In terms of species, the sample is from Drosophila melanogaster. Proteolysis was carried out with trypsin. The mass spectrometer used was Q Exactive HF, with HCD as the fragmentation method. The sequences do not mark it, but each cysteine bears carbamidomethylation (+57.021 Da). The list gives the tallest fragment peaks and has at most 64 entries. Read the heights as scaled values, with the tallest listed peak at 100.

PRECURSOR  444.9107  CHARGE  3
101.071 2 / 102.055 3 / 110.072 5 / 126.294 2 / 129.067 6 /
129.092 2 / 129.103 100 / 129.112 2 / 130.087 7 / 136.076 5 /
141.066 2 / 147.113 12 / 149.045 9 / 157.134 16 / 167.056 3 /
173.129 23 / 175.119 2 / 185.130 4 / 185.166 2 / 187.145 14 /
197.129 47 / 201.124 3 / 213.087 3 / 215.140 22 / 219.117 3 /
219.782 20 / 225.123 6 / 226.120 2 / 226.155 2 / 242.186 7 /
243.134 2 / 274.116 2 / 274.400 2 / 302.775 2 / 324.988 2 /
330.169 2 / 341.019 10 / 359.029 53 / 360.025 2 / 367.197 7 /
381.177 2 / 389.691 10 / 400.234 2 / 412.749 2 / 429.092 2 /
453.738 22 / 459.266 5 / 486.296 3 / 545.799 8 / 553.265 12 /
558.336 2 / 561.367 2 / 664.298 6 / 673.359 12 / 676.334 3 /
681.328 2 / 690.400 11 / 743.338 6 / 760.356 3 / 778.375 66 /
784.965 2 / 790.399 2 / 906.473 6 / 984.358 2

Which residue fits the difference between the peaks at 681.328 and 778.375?
Gap of 97.047 observed, consistent with residue mass 97.053 for proline (P).

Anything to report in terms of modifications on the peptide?
The answer is no.

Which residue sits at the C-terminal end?
Lysine, written K.

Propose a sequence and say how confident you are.
ELALKPQGEGYK (confident)

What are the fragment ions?
101.071 imm Q, 102.055 a1, 129.103 y1-H2O, 130.087 y1-NH3, 136.076 imm Y, 147.113 y1, 215.140 a2, 225.123 b2-H2O, 243.134 b2, 367.197 y3, 381.177 y7-NH3²⁺, 389.691 y7²⁺, 453.738 y8²⁺, 545.799 y10²⁺, 553.265 y5, 664.298 y6-NH3, 681.328 y6, 760.356 y7-H2O, 778.375 y7, 906.473 y8